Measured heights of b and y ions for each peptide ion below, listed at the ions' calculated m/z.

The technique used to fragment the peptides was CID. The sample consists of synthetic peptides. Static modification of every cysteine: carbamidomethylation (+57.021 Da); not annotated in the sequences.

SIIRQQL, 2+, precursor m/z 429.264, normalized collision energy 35
1) 132.102 6 y1
2) 201.123 38 b2
3) 260.160 6 y2
4) 299.687 2 b5++
5) 314.207 16 b3
6) 329.206 6 y5++
7) 363.716 58 b6++
8) 385.748 6 y6++
9) 388.219 11 y3
10) 470.309 7 b4
11) 544.320 19 y4
12) 598.367 14 b5
13) 657.404 100 y5
14) 726.426 22 b6

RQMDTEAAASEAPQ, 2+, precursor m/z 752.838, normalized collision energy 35
1) 244.129 31 y2
2) 315.166 10 y3
3) 416.207 1 b3
4) 444.209 3 y4
5) 452.203 2 b8++
6) 487.722 4 b9++
7) 531.234 14 b4
8) 595.759 7 b11++
9) 602.278 9 y6
10) 631.278 24 b12++
11) 632.282 3 b5
12) 673.315 6 y7
13) 679.804 69 b13++
14) 744.352 63 y8
15) 761.325 3 b6
16) 832.362 7 b7
17) 903.399 16 b8
18) 974.436 34 b9
19) 1061.468 7 b10
20) 1190.511 21 b11
21) 1261.548 100 b12

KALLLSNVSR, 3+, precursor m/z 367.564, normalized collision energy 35
1) 175.119 2 y1
2) 181.113 2 y3++
3) 238.135 13 y4++
4) 262.151 51 y2
5) 270.199 20 b5++
6) 281.651 33 y5++
7) 313.715 26 b6++
8) 338.193 6 y6++
9) 361.219 100 y3
10) 394.735 2 y7++
11) 420.271 25 b8++
12) 426.307 40 b4
13) 463.787 2 b9++
14) 475.262 20 y4
15) 486.795 2 y9++
16) 539.392 35 b5
17) 562.294 14 y5
18) 626.424 7 b6
19) 740.466 10 b7

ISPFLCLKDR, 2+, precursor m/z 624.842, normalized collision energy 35
1) 290.146 2 y2
2) 418.241 2 y3
3) 445.245 1 b4
4) 476.258 1 y7++
5) 524.784 100 y8++
6) 531.325 2 y4
7) 558.329 1 b5
8) 568.300 16 y9++
9) 691.356 7 y5
10) 804.440 5 y6
11) 951.508 2 y7
12) 1048.561 7 y8
13) 1074.565 3 b9

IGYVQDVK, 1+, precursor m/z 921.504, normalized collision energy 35
1) 334.176 20 b3
2) 361.208 17 y3
3) 433.245 22 b4
4) 489.267 38 y4
5) 561.303 26 b5
6) 588.335 34 y5
7) 676.330 100 b6
8) 751.398 33 y6
9) 775.398 54 b7
10) 808.420 17 y7

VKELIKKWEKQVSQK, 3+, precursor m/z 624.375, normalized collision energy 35
1) 228.171 3 b2
2) 357.213 3 b3
3) 362.203 2 y3
4) 461.272 2 y4
5) 470.297 1 b4
6) 513.329 2 b8++
7) 516.777 5 y8++
8) 577.850 5 b9++
9) 580.825 8 y9++
10) 583.381 3 b5
11) 589.330 5 y5
12) 641.898 4 b10++
13) 644.872 4 y10++
14) 701.414 10 y11++
15) 705.927 2 b11++
16) 711.476 2 b6
17) 717.425 5 y6
18) 755.461 2 b12++
19) 757.956 26 y12++
20) 798.977 2 b13++
21) 822.478 100 y13++
22) 839.571 2 b7
23) 846.468 3 y7
24) 863.007 15 b14++
25) 886.525 8 y14++
26) 1032.547 6 y8
27) 1160.642 2 y9

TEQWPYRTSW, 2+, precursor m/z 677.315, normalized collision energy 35
1) 205.097 3 y1
2) 231.098 4 b2
3) 292.129 3 y2
4) 359.156 17 b3
5) 393.177 3 y3
6) 405.201 6 y6++
7) 545.235 38 b4
8) 549.278 9 y4
9) 562.270 13 y8++
10) 575.270 7 b9++
11) 642.288 2 b5
12) 712.341 4 y5
13) 805.352 3 b6
14) 809.394 100 y6
15) 961.453 9 b7
16) 995.473 26 y7
17) 1062.500 5 b8
18) 1123.532 6 y8
19) 1149.532 13 b9

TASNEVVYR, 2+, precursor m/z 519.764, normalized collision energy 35
1) 173.092 22 b2
2) 175.119 9 y1
3) 260.124 4 b3
4) 338.182 43 y2
5) 374.167 4 b4
6) 390.206 13 y6++
7) 433.722 17 y7++
8) 437.251 39 y3
9) 469.241 7 y8++
10) 503.210 26 b5
11) 536.319 37 y4
12) 602.278 20 b6
13) 665.362 15 y5
14) 701.346 11 b7
15) 779.405 15 y6
16) 864.410 4 b8
17) 866.437 100 y7

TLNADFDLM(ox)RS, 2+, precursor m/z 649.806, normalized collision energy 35
1) 215.139 16 b2
2) 262.151 12 y2
3) 329.182 10 b3
4) 400.219 16 b4
5) 409.186 18 y3
6) 450.200 2 y7++
7) 485.719 41 y8++
8) 515.246 22 b5
9) 522.270 25 y4
10) 542.740 65 y9++
11) 597.285 88 b10++
12) 599.282 6 y10++
13) 637.297 33 y5
14) 662.314 6 b6
15) 777.341 12 b7
16) 784.366 67 y6
17) 890.425 8 b8
18) 899.393 82 y7
19) 970.430 41 y8
20) 1037.461 8 b9
21) 1084.473 100 y9